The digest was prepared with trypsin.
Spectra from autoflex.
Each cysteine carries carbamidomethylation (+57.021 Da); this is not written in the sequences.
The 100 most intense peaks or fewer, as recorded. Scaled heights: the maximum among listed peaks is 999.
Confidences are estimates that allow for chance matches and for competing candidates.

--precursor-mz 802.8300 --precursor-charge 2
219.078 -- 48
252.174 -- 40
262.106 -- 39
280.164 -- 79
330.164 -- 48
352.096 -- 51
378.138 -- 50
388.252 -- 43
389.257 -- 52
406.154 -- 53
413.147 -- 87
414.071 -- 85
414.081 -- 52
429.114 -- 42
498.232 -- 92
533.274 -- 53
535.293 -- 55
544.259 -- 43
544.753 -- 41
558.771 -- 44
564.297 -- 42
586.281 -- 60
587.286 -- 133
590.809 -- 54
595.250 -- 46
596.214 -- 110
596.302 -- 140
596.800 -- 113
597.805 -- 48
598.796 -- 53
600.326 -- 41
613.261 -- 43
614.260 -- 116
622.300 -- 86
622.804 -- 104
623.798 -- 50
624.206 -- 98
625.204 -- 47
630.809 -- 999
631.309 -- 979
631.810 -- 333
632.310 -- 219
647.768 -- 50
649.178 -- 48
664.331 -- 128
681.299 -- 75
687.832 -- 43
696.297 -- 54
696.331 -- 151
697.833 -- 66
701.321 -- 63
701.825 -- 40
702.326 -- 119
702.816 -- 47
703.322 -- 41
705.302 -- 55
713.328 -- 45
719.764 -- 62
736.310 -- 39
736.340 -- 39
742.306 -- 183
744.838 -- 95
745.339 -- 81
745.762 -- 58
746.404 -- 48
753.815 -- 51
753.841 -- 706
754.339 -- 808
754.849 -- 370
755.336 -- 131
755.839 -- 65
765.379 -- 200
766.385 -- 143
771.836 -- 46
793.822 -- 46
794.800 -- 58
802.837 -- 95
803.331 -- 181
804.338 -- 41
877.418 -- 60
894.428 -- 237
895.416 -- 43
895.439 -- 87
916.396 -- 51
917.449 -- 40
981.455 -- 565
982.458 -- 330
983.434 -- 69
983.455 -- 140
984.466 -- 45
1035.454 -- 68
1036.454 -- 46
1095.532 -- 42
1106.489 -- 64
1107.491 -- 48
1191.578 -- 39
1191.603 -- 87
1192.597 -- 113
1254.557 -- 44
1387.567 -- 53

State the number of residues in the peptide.
14 residues.

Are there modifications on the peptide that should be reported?
Yes, report phosphorylation on S3 and oxidation on M10.

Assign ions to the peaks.
mz,ion
219.078,a2
330.164,internal LSE
388.252,y4
413.147,b4-98
414.071,b3
535.293,y5
564.297,y11-64^2+
587.286,y11-18^2+
596.214,a5
596.302,y11^2+
596.800,y11^2+ 13C
613.261,b6-98
624.206,b5
625.204,b5 13C
630.809,y12-98^2+
631.309,y12-98^2+ 13C
631.810,y12-98^2+ 13C2
632.310,y12-98^2+ 13C3
664.331,y6
696.331,y13-98^2+
736.310,y13-18^2+
742.306,b7-98
753.841,p-98^2+
754.339,p-98^2+ 13C
765.379,y7
766.385,y7 13C
793.822,p-18^2+
802.837,p^2+
803.331,p^2+ 13C
894.428,y8
895.439,y8 13C
981.455,y9
982.458,y9 13C
983.455,y9 13C2
984.466,y9 13C3
1191.603,y11
1192.597,y11 13C

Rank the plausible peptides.
  DMS(+79.97)PLSETEM(+15.99)ALGK: 0.99

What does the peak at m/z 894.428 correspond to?
The identity of the m/z 894.428 peak is y8: the last 8 residues (ETEMALGK), charge 1+.

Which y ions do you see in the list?
y4, y5, y6, y7, y8, y9 and y11.